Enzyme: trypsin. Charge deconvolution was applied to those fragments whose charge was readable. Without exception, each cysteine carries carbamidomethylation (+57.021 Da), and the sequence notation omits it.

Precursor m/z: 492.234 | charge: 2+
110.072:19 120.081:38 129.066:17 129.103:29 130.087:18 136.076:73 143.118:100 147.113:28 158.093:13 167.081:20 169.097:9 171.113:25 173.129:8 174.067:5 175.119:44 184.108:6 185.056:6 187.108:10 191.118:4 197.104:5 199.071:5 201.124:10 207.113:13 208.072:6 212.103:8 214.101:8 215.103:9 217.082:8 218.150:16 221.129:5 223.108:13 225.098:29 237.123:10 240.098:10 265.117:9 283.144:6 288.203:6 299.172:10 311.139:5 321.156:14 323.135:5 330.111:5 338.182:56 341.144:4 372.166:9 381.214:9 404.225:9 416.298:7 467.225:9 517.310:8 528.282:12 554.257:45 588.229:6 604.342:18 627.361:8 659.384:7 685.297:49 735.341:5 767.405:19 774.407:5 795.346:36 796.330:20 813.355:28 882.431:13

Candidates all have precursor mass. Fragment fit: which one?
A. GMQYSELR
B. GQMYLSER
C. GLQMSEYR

C, i.e. GLQMSEYR.

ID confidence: near certain, 99%
Identified fragments: imm. Y at 136.076 | a2 at 143.118 | y1-NH3 at 158.093 | b2 at 171.113 | y1 at 175.119 | internal SE-H2O at 199.071 | internal SE at 217.082 | b3 at 299.172 | y2-NH3 at 321.156 | y2 at 338.182 | y3 at 467.225 | y4 at 554.257 | y5 at 685.297 | y6-H2O at 795.346 | y6-NH3 at 796.330 | y6 at 813.355